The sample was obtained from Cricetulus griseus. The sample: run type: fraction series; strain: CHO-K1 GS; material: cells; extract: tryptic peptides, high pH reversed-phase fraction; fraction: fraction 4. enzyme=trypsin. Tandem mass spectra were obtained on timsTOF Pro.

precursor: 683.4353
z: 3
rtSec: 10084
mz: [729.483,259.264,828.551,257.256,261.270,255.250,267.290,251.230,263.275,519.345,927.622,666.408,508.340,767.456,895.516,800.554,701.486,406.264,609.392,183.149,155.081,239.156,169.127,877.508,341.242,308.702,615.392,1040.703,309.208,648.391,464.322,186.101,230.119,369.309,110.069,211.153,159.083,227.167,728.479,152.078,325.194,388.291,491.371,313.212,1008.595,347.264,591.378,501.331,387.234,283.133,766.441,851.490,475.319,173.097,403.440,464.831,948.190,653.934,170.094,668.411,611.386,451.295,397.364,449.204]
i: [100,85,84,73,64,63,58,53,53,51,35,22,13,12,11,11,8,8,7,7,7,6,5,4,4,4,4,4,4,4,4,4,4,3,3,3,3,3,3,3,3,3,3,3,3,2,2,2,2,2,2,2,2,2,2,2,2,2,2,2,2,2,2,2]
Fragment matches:
m/z 508.34: y_2 +GK[+304.2071]
m/z 609.39: y_3 +T
m/z 666.41: y_4 +G
m/z 767.46: y_5 +T
m/z 895.52: y_7 +GA
m/z 1008.60: y_8 +L
m/z 406.26: b_1 +[+304.2071]-T
m/z 519.35: b_2 +L
m/z 729.48: b_4 +PL
m/z 828.55: b_5 +V
m/z 927.62: b_6 +V
m/z 1040.70: b_7 +I
m/z 591.38: y_3-H2O
m/z 648.39: y_4-H2O
m/z 325.19: y_4-NH3 2+
m/z 877.51: y_7-H2O
m/z 501.33: b_2-H2O
m/z 701.49: a_4
m/z 800.55: a_5
Top candidate: [+304.2071]-TLPLVVILGATGTGK[+304.2071] [99%]
Mods: a TMTpro tag on the N-terminus and a TMTpro tag on K15
Elemental formula: C82[13C]14H168N18[15N]4O25
Precursor mass error: -3.0 ppm
Share of listed intensity explained: 41%
Bond coverage: 11 of 14
Source protein: tRNA dimethylallyltransferase (Trit1, A0A8C2LEN6)
Residues: 22-36
Measured neutral mass: 2047.284 Da